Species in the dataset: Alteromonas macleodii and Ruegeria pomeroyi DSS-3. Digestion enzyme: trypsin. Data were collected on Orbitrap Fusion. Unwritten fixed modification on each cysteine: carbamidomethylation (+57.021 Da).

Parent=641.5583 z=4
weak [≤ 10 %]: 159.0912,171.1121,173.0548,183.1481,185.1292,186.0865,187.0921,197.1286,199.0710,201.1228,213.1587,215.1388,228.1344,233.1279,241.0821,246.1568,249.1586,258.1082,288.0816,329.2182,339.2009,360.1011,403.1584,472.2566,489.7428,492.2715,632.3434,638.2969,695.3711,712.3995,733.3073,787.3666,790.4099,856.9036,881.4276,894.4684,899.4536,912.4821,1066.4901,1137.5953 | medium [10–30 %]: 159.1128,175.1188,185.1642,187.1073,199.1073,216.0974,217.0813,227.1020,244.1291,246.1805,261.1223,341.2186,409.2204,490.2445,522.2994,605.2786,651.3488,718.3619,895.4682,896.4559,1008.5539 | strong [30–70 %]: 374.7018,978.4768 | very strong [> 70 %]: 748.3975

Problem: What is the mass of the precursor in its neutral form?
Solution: It comes to 2562.204 Da, via (m/z − 1.00728) × 4.

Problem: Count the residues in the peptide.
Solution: The peptide is 21 residues long.

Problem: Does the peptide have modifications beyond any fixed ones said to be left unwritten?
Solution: No.

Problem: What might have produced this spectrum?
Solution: LVQMFADNFEQYVPYIDEDVK
Confidence: 0.99

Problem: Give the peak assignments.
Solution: 246.1805 is y2 | 490.2445 is y4 | 605.2786 is y5 | 718.3619 is y6 | 881.4276 is y7 | 978.4768 is y8 | 489.7428 is y8^2 | 213.1587 is b2 | 341.2186 is b3 | 472.2566 is b4 | 1066.4901 is b9 | 787.3666 is b7-H2O | 185.1642 is a2 | 360.1011 is internal DED | 733.3073 is internal PYIDED

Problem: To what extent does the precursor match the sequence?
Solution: The m/z calculates to 641.5570, so the error is +2.0 ppm.

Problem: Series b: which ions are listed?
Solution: b2, b3, b4 and b9.

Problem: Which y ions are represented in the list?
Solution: y2, y4, y5, y6, y7 and y8.